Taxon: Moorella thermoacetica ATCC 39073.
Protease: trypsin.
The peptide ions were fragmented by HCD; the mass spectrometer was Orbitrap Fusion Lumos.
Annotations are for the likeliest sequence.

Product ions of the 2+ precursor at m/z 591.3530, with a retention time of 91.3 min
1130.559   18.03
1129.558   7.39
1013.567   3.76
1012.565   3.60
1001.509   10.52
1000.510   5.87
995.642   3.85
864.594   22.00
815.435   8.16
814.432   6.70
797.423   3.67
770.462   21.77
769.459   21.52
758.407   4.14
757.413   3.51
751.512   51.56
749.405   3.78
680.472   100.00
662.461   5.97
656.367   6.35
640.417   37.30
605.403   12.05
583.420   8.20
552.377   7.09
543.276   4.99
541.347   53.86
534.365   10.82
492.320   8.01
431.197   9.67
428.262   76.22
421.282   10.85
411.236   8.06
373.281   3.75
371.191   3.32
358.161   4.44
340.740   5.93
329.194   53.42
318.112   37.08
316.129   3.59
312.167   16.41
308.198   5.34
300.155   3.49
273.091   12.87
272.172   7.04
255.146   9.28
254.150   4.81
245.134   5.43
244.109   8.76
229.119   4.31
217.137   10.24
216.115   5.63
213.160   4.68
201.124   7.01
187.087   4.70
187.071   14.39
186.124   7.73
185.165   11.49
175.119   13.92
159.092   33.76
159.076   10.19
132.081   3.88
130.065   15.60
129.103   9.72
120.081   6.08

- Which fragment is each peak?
  m/z 373.28: y3 +LLK
m/z 583.42: y5 +PL
m/z 680.47: y6 +P
m/z 340.74: y6++
m/z 751.51: y7 +A
m/z 864.59: y8 +L
m/z 995.64: y9 +M
m/z 187.07: b2 +DA
m/z 318.11: b3 +M
m/z 431.20: b4 +L
m/z 129.10: y1-H2O
m/z 159.08: a2
m/z 308.20: int PPL
m/z 421.28: int PPLL
m/z 534.37: int PPLLL

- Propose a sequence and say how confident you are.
  #1 DAMLAPPLLLK - 99%
Probably mixed in: GKLEDLTGWEVIVGPR, charge 3, m/z 590.33; its peaks: y1 175.12, b2 186.12, y2 272.17, y3 329.19, y4 428.26, y5 541.35, b5 543.28, y6 640.42, b6 656.37, b7 757.41, y7 769.46, b8 814.43, b9 1000.51, y9 1012.57, b10 1129.56